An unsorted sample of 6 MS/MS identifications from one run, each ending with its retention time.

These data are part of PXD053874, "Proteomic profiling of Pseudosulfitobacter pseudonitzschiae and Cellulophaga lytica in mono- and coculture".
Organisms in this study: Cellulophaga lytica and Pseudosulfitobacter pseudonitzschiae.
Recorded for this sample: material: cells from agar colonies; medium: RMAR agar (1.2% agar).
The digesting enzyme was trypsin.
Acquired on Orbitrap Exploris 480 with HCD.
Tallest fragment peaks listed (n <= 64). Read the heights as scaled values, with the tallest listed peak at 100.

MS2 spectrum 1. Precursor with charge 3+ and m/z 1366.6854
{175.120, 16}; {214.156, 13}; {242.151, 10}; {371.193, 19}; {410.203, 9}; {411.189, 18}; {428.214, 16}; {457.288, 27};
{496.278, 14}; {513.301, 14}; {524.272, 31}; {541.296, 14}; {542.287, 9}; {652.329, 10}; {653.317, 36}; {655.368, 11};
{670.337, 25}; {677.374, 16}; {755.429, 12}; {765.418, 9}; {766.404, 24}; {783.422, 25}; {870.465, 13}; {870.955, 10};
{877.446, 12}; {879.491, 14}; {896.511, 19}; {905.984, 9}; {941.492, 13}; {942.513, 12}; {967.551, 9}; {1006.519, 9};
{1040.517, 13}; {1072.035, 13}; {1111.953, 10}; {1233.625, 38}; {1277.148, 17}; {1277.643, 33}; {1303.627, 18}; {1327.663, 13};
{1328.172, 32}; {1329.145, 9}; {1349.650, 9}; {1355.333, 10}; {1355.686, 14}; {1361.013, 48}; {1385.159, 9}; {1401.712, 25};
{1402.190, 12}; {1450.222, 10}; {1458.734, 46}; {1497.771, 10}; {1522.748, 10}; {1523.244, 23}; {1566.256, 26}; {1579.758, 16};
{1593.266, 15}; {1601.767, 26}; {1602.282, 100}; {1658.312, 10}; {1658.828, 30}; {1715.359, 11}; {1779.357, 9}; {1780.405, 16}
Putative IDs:
  QLEGIELIASENFTSPQVMEAAGSVLTNKYAEGYPGKR (99%)
Marked peaks:
- 175.120: y1
- 214.156: a2
- 242.151: b2
- 371.193: b3
- 410.203: b4-H2O
- 411.189: b4-NH3
- 428.214: b4
- 457.288: y4
- 513.301: a5
- 524.272: b5-NH3
- 541.296: b5
- 652.329: b6-H2O
- 653.317: b6-NH3
- 670.337: b6
- 677.374: y6
- 755.429: a7
- 765.418: b7-H2O
- 766.404: b7-NH3
- 783.422: b7
- 870.465: y16^2+
- 877.446: y8
- 879.491: b8-NH3
- 896.511: b8
- 905.984: y17^2+
- 941.492: y18^2+
- 967.551: b9
- 1040.517: y9
- 1233.625: y23^2+
- 1277.148: y24^2+
- 1277.643: y24^2+ isotope
- 1327.663: y25^2+
- 1328.172: y25^2+ isotope
- 1361.013: p-NH3^3+
- 1522.748: y28^2+
- 1523.244: y28^2+ isotope
- 1566.256: y29^2+
- 1593.266: y30-NH3^2+
- 1601.767: y30^2+
- 1602.282: b30-H2O^2+
- 1658.312: y31^2+
- 1658.828: y31^2+ isotope
- 1779.357: y33^2+
Elution time: 46.0 minutes

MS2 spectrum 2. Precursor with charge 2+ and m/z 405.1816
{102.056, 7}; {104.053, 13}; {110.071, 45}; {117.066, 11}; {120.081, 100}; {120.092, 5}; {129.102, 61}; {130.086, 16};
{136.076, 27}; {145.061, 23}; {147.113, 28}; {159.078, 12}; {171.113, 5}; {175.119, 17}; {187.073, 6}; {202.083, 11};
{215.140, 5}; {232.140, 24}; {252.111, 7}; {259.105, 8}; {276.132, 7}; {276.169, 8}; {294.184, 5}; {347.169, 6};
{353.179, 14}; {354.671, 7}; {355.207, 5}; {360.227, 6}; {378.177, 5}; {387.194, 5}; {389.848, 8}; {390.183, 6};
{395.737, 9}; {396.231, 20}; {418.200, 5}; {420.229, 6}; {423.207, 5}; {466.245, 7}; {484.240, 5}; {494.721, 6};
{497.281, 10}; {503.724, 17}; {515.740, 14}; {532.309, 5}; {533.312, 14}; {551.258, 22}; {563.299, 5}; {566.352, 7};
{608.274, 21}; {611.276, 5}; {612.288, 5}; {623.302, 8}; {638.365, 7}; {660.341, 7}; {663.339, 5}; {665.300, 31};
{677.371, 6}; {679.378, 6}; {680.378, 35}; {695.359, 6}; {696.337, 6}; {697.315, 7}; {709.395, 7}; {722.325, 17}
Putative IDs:
  SGGGFGDGR (99%)
Marked peaks:
- 117.066: a2
- 120.081: F immonium
- 145.061: b2
- 175.119: y1
- 202.083: b3
- 232.140: y2
- 259.105: b4
- 276.132: y5^2+
- 347.169: y3
- 551.258: y5
- 608.274: y6
- 665.300: y7
- 722.325: y8
Elution time: 9.7 minutes

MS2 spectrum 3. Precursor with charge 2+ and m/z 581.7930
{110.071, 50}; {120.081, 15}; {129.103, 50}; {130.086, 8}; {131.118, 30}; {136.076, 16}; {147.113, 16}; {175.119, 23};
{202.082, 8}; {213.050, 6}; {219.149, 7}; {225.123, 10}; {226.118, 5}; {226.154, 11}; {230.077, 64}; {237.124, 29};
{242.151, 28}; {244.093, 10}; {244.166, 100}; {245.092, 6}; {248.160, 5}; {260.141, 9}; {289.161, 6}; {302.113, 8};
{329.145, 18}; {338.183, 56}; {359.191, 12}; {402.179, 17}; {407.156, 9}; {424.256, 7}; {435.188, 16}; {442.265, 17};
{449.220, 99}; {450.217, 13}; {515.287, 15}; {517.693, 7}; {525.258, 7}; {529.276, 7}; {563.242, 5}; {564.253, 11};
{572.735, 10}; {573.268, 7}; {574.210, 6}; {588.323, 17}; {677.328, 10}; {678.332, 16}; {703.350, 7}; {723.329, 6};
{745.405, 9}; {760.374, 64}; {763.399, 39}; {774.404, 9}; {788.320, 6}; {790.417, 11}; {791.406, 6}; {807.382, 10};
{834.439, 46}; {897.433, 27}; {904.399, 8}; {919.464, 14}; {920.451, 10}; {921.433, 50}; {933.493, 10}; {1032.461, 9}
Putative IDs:
  DNVAGTYPTPK (99%)
Marked peaks:
- 129.103: y1-H2O
- 130.086: y1-NH3
- 136.076: Y immonium
- 147.113: y1
- 202.082: a2
- 213.050: b2-NH3
- 226.154: y2-H2O
- 230.077: b2
- 244.166: y2
- 329.145: b3
- 424.256: y4-H2O
- 442.265: y4
- 763.399: y7
- 834.439: y8
Elution time: 15.4 minutes

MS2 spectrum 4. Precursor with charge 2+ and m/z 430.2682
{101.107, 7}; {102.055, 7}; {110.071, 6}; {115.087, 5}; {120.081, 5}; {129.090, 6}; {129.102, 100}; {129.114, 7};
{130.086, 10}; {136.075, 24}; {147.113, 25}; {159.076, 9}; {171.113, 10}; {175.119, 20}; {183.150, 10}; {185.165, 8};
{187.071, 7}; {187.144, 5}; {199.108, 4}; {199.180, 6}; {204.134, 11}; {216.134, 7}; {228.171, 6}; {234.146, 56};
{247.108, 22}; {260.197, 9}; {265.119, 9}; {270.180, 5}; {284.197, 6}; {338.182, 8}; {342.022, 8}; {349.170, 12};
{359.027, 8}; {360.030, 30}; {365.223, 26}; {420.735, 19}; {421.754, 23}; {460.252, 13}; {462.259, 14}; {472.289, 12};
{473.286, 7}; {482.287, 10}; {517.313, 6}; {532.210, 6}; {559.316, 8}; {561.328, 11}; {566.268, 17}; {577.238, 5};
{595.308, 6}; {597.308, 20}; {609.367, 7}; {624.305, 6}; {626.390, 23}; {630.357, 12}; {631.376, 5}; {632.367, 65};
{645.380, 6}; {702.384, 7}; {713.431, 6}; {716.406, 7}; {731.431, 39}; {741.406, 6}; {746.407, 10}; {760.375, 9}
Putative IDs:
  KVAVLDSK (99%)
Marked peaks:
- 101.107: a1
- 129.102: y1-H2O
- 130.086: y1-NH3
- 147.113: y1
- 216.134: y2-H2O
- 228.171: b2
- 234.146: y2
- 270.180: int VAV
- 284.197: int AVL
- 349.170: y3
- 421.754: p-NH3^2+
- 462.259: y4
- 561.328: y5
- 609.367: b6-NH3
- 626.390: b6
- 632.367: y6
- 713.431: b7
- 731.431: y7
Elution time: 9.6 minutes

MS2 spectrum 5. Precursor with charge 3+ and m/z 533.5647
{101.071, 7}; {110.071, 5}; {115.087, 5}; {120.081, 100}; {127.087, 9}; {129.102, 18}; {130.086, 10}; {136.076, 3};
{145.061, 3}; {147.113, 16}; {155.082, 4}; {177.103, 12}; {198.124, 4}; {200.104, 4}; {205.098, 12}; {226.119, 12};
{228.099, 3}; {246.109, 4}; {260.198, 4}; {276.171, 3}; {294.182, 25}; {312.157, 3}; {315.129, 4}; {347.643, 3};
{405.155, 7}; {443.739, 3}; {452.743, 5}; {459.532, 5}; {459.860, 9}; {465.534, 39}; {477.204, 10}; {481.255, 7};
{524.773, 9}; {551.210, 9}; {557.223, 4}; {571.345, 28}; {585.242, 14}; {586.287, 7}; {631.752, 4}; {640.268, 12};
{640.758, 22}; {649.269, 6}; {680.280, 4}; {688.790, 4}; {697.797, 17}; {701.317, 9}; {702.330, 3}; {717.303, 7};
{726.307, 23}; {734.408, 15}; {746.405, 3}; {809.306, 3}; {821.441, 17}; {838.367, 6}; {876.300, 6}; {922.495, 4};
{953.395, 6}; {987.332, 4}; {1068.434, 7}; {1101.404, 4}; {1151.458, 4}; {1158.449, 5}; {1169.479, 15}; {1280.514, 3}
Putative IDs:
  FGPQTDDHDYEFK (99%)
Marked peaks:
- 101.071: Q immonium
- 110.071: H immonium
- 120.081: F immonium
- 127.087: int GP-CO
- 129.102: y1-H2O
- 130.086: y1-NH3
- 136.076: Y immonium
- 147.113: y1
- 155.082: int GP
- 177.103: a2
- 198.124: int PQ-CO
- 205.098: b2
- 226.119: int PQ
- 276.171: y2-H2O
- 294.182: y2
- 465.534: y11^3+
- 477.204: y7^2+
- 557.223: int PQTDD
- 585.242: y9^2+
- 586.287: y4
- 640.268: y10-H2O^2+
- 640.758: y10-NH3^2+
- 649.269: y10^2+
- 688.790: y11-H2O^2+
- 697.797: y11^2+
- 701.317: y5
- 717.303: y12-H2O^2+
- 726.307: y12^2+
- 838.367: y6
- 953.395: y7
- 1068.434: y8
- 1151.458: y9-H2O
- 1158.449: b10-H2O
- 1169.479: y9
- 1280.514: y10-NH3
Elution time: 23.1 minutes

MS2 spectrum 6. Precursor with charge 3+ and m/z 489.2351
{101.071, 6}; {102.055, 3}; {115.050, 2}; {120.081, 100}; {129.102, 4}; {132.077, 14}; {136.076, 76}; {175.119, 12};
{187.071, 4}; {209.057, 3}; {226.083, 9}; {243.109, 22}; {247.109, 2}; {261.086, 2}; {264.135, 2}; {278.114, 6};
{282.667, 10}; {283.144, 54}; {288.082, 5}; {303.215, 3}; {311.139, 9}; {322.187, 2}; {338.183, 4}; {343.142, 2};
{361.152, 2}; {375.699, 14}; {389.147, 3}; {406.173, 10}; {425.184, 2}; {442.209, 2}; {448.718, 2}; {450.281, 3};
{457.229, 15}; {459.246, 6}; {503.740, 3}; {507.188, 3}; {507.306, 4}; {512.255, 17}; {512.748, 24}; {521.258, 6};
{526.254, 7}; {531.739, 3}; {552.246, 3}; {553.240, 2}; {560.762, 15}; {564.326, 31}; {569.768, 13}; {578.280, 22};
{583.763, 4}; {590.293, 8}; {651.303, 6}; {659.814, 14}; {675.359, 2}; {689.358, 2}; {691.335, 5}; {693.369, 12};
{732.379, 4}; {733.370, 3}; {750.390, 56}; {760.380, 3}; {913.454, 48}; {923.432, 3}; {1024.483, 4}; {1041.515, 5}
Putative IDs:
  FYNQYGEGGFKR (99%)
Marked peaks:
- 101.071: Q immonium
- 102.055: E immonium
- 115.050: int GG
- 120.081: F immonium
- 136.076: Y immonium
- 175.119: y1
- 187.071: int GE
- 243.109: int NQ
- 278.114: int YN
- 282.667: y5^2+
- 283.144: a2
- 303.215: y2
- 311.139: b2
- 338.183: y6-H2O^2+
- 375.699: y7^2+
- 406.173: int YNQ
- 425.184: b3
- 448.718: y8-NH3^2+
- 450.281: y3
- 457.229: y8^2+
- 507.306: y4
- 512.255: y9-H2O^2+
- 512.748: y9-NH3^2+
- 521.258: y9^2+
- 553.240: b4
- 564.326: y5
- 569.768: y10-NH3^2+
- 578.280: y10^2+
- 651.303: y11-NH3^2+
- 659.814: y11^2+
- 675.359: y6-H2O
- 693.369: y6
- 732.379: y7-H2O
- 733.370: y7-NH3
- 750.390: y7
- 913.454: y8
- 1024.483: y9-NH3
- 1041.515: y9
Elution time: 19.6 minutes